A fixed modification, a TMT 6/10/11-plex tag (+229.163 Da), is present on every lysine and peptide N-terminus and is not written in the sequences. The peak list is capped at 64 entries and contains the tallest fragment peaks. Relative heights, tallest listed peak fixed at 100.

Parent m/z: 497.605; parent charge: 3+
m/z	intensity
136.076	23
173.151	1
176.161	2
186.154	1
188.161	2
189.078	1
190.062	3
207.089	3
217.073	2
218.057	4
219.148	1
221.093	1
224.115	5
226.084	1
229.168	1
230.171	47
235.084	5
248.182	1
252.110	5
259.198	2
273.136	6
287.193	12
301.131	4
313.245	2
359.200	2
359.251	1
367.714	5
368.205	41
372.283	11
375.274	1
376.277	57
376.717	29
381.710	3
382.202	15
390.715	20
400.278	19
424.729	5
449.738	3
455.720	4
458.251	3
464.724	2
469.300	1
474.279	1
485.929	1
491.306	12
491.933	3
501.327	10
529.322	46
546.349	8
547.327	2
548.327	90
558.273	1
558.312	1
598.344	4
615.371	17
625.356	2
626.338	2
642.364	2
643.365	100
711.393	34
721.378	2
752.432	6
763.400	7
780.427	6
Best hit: GLENHYGDK
Chance of being right: 99%
Calculated monoisotopic mass: 1489.7931 Da | Backbone bonds with an ion: 8 of 8 | Source protein: GH07301p (CT9987, Q9W0J9) | Organism: Drosophila melanogaster | Observed mass: 1489.793 Da
Peak identities: imm Y (136.076) | internal YG (221.093) | internal NH-CO (224.115) | intact tag (230.171) | internal NH (252.110) | a1 (259.198) | internal HY-CO (273.136) | b1 (287.193) | internal HY (301.131) | y1-NH3 (359.251) | a2 (372.283) | y1 (376.277) | b5-H2O 2+ (381.710) | b5-NH3 2+ (382.202) | b5 2+ (390.715) | b2 (400.278) | y5 2+ (424.729) | y2-NH3 (474.279) | y2 (491.306) | p-NH3 3+ (491.933) | a3 (501.327) | b3 (529.322) | y3 (548.327) | b8 2+ (558.273) | a4 (615.371) | b4-H2O (625.356) | b4-NH3 (626.338) | b4 (643.365) | y4 (711.393) | a5 (752.432) | b5-NH3 (763.400) | b5 (780.427)

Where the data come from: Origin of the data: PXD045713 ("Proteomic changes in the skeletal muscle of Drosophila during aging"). The sample comes from Drosophila melanogaster. Recorded for this sample: run type: fraction series; strain: w1118; material: thorax (skeletal muscle), male; mixed conditions: age 1 week and 8 weeks; fraction: 11. The proteins underwent trypsin digestion. Tandem mass spectra were obtained on Orbitrap Fusion by means of HCD fragmentation.